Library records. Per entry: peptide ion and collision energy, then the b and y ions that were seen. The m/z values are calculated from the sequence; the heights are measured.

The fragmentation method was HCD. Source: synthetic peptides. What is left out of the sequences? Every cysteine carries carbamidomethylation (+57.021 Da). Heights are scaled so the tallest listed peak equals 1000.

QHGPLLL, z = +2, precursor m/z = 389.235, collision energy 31
132.102;1000 y1, 245.186;220 y2, 266.125;270 b2, 323.146;190 b3, 420.199;30 b4, 533.283;630 b5, 646.367;320 b6

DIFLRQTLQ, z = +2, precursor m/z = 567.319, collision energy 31
147.076;1000 y1, 229.118;400 b2, 645.368;600 y5, 758.452;400 y6, 874.478;400 b7, 905.520;800 y7, 987.562;600 b8

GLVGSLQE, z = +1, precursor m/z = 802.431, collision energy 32
171.113;313 b2, 270.181;263 b3, 276.119;1000 y2, 327.203;182 b4, 389.203;364 y3, 414.235;465 b5, 527.319;263 b6, 533.257;101 y5
632.325;202 y6, 655.377;111 b7

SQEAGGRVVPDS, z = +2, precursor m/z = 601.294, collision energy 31
106.050;10 y1, 216.098;570 b2, 318.130;1000 y3, 343.664;10 b7++, 345.140;170 b3, 393.199;40 b8++, 416.178;30 b4, 417.198;40 y4
442.733;20 b9++, 548.773;30 b11++, 686.322;30 b7, 729.389;40 y7, 785.390;80 b8, 786.410;270 y8, 857.448;370 y9, 884.458;780 b9
986.490;450 y10

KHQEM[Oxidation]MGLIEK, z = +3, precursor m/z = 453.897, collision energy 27
147.113;406 y1, 251.665;16 y4++, 262.135;78 b4++, 266.161;109 b2, 276.155;328 y2, 335.652;234 b5++, 345.696;31 y6++, 389.239;359 y3
394.220;78 b3, 401.173;78 b6++, 419.214;62 y7++, 429.683;250 b7++, 483.735;16 y8++, 486.225;328 b8++, 502.324;234 y4, 523.262;78 b4
542.768;78 b9++, 547.765;47 y9++, 559.345;1000 y5, 607.289;78 b10++, 616.294;94 y10++, 670.298;109 b5, 690.385;500 y6, 801.338;31 b6
837.421;47 y7, 858.360;94 b7, 971.444;203 b8, 1084.528;16 b9

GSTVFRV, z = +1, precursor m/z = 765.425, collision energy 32
246.108;417 b3, 274.187;250 y2, 345.177;750 b4, 421.256;250 y3, 492.245;167 b5, 520.324;83 y4, 621.372;83 y5, 648.346;1000 b6

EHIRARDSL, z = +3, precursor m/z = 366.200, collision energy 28
110.071;91 imm(H), 132.102;101 y1, 219.134;71 y2, 267.109;81 b2, 359.204;899 y6++, 382.220;30 b6++, 415.746;1000 y7++, 439.733;101 b7++
483.249;222 b8++, 484.275;374 y8++, 490.262;20 y4, 561.299;101 y5

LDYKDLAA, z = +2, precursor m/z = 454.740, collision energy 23
161.092;190 y2, 229.118;640 b2, 340.684;40 y6++, 374.697;80 b6++, 392.182;20 b3, 410.216;210 b7++, 517.298;170 y5, 520.277;70 b4
635.304;120 b5, 680.361;1000 y6, 748.388;390 b6, 795.388;740 y7, 819.425;500 b7

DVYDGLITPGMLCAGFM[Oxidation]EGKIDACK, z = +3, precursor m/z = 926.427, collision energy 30
147.113;40 y1, 215.103;250 b2, 307.143;110 y2, 378.181;220 y3, 493.208;250 y4, 550.214;120 b5, 606.292;110 y5, 663.298;230 b6
776.383;90 b7, 791.408;160 y7, 873.888;40 y15++, 877.430;30 b8, 902.398;100 y16++, 920.451;160 y8, 950.925;1000 y17++, 1001.449;520 y18++
1057.991;140 y19++, 1067.486;30 y9, 1143.043;30 y21++, 1200.557;40 y22++, 1271.576;80 y11, 1342.613;80 y12, 1502.644;40 y13

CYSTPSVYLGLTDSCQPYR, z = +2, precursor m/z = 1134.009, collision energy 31
175.119;130 y1, 324.101;470 b2, 411.133;220 b3, 435.235;220 y3, 512.181;60 b4, 563.294;80 y4, 810.356;420 y6, 878.422;120 y15++
925.383;180 y7, 1026.431;380 y8, 1139.515;180 y9, 1196.536;1000 y10, 1309.620;460 y11, 1472.684;860 y12, 1571.752;130 y13, 1658.784;90 y14
1755.837;900 y15, 1856.885;120 y16, 1943.917;70 y17

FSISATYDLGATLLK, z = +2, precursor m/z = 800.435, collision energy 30
147.113;160 y1, 235.108;410 b2, 260.197;210 y2, 348.192;40 b3, 373.281;140 y3, 435.224;110 b4, 474.329;200 y4, 506.261;20 b5
545.366;100 y5, 602.387;320 y6, 607.309;20 b6, 715.471;260 y7, 830.498;400 y8, 885.399;50 b8, 993.562;630 y9, 1094.609;960 y10
1165.646;540 y11, 1252.678;1000 y12, 1365.762;120 y13, 1452.794;70 y14